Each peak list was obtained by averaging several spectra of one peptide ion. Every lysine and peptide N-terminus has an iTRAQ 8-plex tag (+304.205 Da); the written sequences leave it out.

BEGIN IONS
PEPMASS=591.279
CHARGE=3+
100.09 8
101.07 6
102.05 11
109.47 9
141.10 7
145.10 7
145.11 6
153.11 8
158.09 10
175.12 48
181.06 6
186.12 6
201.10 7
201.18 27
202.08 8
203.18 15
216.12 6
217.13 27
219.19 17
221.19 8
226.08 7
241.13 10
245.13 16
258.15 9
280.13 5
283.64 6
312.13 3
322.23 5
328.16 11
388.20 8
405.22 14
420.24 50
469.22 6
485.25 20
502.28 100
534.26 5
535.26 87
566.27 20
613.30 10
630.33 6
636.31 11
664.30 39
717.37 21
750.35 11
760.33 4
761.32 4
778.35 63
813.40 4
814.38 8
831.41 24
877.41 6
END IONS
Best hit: DDENVNSQPFM(ox)R [99%]
PTMs: oxidation on M11; Share of listed intensity explained: 74%; Bond coverage: 8 of 11; Order not shown by the fragments: N6-Q8, F10-M11
Interpreted peaks:
immonium Q	101.07
immonium E	102.05
y1-NH3	158.09
y1	175.12
internal NS	202.08
internal PF-CO	217.13
internal PF	245.13
y2-CH4SO	258.15
y4^2+	283.64
internal NVN	328.16
y3-CH4SO	405.22
b1	420.24
y3	469.22
y4-CH4SO	502.28
b2	535.26
y4	566.27
y5-CH4SO	630.33
a3	636.31
b3	664.30
y6-CH4SO	717.37
a4	750.35
b4-H2O	760.33
b4-NH3	761.32
b4	778.35
y7-CH4SO	831.41
b5	877.41

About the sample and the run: The sample comes from Arabidopsis thaliana. The method of fragmentation was HCD.